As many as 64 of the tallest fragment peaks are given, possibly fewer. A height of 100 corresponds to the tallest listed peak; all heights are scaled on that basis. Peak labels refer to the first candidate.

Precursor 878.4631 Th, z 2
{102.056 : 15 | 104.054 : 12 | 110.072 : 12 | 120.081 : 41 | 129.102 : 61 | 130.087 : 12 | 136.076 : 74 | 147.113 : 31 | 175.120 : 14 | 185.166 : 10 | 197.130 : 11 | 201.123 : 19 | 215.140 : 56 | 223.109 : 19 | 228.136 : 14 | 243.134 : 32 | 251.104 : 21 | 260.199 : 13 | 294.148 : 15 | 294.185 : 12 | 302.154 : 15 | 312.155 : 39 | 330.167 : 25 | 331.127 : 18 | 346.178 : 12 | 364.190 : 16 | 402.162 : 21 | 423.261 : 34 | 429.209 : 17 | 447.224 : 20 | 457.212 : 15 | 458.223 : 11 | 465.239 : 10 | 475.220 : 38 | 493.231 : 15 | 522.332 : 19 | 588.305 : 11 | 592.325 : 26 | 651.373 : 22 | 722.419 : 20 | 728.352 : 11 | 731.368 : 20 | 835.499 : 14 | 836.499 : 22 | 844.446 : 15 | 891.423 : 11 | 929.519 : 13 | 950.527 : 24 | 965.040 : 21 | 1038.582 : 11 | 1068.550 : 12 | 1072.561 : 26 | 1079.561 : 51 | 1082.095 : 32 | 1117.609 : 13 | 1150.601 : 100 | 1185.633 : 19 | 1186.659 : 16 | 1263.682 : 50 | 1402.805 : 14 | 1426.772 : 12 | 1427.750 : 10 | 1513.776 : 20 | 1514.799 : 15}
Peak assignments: y10+ at 1150.601, Imm-Y at 136.076, y1-H2O+ at 129.102, a2+ at 215.140, y9+ at 1079.561, y11+ at 1263.682, b3-H2O+ at 312.155, b4-H2O+ at 475.220, y3+ at 423.261, b2+ at 243.134, y1+ at 147.113, b3+ at 330.167, y8+ at 950.527, y5+ at 651.373, int(SY) at 251.104, y13+ at 1513.776, y6+ at 722.419, int(LS) at 201.123, y4+ at 522.332, int(SY-CO) at 223.109, int(LSY) at 364.190, a1+ at 102.056, b4+ at 493.231, y7+ at 835.499, y2+ at 260.199, y1-NH3+ at 130.087, y12+ at 1426.772, int(LSY-H2O) at 346.178, b5-H2O+ at 588.305, a4+ at 465.239
Peptide: ELSYLAEDLAEVYIK
How sure: 99%
Modifications: none; Molecular formula: C81H126N16O27; Monoisotopic mass: 1754.8978 Da; Error: +7.9 ppm; Explained intensity: 61%; Backbone bonds with an ion: 13 of 14; Source protein: Conserved hypothetical archaeal protein (MMP1721, Q6LWI8); Organism: Methanococcus maripaludis; Observed mass: 1754.912 Da; Order not fixed by the main ion series: E1-L2
Probable co-eluting peptide: INTELIDIIGNFTHR [z=2] - y1+ at 175.120, b2+ at 228.136, b4+ at 458.223, y7+ at 844.446, y9+ at 1072.561, y10+ at 1185.633

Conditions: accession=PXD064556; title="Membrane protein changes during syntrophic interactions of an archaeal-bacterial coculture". Species listed for the study: Nitratidesulfovibrio vulgaris str. Hildenborough and Methanococcus maripaludis S2. Experimental condition: treatment: monoculture; material: whole cells; medium: CCMA medium, anaerobic, 37 °C; time: stationary phase. Digestion enzyme: trypsin. Instrument used: Orbitrap Exploris 480. Fragmentation used: HCD.